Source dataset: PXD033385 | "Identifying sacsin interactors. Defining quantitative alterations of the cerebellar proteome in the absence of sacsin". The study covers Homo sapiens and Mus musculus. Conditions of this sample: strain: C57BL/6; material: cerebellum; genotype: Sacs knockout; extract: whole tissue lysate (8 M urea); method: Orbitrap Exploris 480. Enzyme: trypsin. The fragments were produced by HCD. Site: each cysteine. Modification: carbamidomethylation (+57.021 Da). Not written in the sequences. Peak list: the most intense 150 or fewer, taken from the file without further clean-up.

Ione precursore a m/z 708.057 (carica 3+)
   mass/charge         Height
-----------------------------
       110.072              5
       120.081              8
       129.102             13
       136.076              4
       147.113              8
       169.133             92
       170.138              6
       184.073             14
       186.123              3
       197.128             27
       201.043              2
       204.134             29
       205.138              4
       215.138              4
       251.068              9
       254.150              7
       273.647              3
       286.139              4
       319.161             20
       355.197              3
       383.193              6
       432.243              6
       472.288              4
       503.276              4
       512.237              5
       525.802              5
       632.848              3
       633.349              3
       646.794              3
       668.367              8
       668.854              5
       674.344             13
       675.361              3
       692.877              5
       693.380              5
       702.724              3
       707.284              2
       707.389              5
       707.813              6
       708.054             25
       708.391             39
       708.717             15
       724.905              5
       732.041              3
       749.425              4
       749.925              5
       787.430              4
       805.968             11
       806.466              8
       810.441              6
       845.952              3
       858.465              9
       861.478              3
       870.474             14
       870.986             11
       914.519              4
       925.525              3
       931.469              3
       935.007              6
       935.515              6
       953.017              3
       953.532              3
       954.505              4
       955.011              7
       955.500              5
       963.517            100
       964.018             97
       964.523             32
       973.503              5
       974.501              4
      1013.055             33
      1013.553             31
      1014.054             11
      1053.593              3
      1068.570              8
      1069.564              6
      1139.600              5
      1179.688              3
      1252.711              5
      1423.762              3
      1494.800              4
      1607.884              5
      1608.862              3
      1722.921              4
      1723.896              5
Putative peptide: PVGEELLGRVVDALGNAIDGK
Match probability: 0.99
Not ruled out: none
PTMs: none
Molecular formula: C92H156N26O31
Calculated mass: 2121.1430 Da
Backbone bonds with an ion: 17 of 20
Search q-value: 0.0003
Termini: one end was not made by the enzyme
Order not shown by the fragments: G8-V10, G15-N16
Assignments:
- 129.102: y1-H2O
- 147.113: y1
- 169.133: a2
- 170.138: a2 13C
- 186.123: y2-H2O
- 197.128: b2
- 204.134: y2
- 205.138: y2 13C
- 254.150: b3
- 286.139: internal VGE
- 319.161: y3
- 355.197: a4
- 383.193: b4
- 432.243: y4
- 503.276: y5
- 512.237: b5
- 525.802: b10^2
- 632.848: b12^2
- 633.349: b12^2 13C
- 668.367: b13^2
- 674.344: y7
- 692.877: y14^2
- 693.380: y14^2 13C
- 708.054: parent^3
- 708.391: parent^3 13C
- 724.905: b14^2
- 749.425: y15^2
- 749.925: y15^2 13C
- 787.430: y8
- 805.968: y16^2
- 806.466: y16^2 13C
- 810.441: b16^2
- 845.952: b17^2
- 858.465: y9
- 861.478: y17-H2O^2
- 870.474: y17^2
- 935.007: y18^2
- 935.515: y18^2 13C
- 954.505: y19-H2O^2
- 955.011: y19-NH3^2
- 963.517: y19^2
- 964.018: y19^2 13C
- 964.523: y19^2 13C2
- 973.503: y10
- 974.501: y10 13C
- 1013.055: y20^2
- 1013.553: y20^2 13C
- 1014.054: y20^2 13C2
- 1722.921: y17-NH3